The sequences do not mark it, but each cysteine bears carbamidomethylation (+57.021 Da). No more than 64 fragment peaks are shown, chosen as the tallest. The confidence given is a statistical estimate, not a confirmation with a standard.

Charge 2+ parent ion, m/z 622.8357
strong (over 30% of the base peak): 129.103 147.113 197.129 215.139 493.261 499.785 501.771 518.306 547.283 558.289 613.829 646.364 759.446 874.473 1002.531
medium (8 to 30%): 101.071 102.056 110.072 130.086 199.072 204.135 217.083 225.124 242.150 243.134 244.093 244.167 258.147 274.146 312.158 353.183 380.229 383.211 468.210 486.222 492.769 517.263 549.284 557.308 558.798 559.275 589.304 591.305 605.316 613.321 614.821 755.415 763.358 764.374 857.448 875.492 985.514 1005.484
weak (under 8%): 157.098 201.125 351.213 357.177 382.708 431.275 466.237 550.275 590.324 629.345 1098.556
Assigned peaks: {"147.113": "y1 +K", "431.275": "y3 +RQ", "518.306": "y4 +S", "646.364": "y5 +Q", "759.446": "y6 +L", "380.229": "y6^2+", "874.473": "y7 +D", "1002.531": "y8 +Q", "501.771": "y8^2+", "243.134": "b2 +EI", "486.222": "b4 +QD", "1098.556": "b9", "129.103": "y1-18", "130.086": "y1-17", "258.147": "y2-17", "629.345": "y5-17", "857.448": "y7-17", "985.514": "y8-17", "492.769": "y8-18^2+", "493.261": "y8-17^2+", "225.124": "b2-18", "353.183": "b3-18", "468.210": "b4-18", "102.056": "a1", "215.139": "a2", "613.829": "parent-18^2+", "242.150": "internal-IQ", "244.093": "internal-QD", "357.177": "internal-IQD", "101.071": "Q immonium"}
Ranking:
* EIQDLQSRQK [99%]
Mods: none; Molecular formula: C51H89N17O19; Mass error: +3.8 ppm; Share of listed intensity explained: 60%; Species: Homo sapiens; Neutral mass: 1243.657 Da

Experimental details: Taxon: Homo sapiens. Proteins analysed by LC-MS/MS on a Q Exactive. Recorded for this sample: method: Q Exactive, LC-MS/MS. Protease for the digest: trypsin. Spectra were acquired by HCD fragmentation.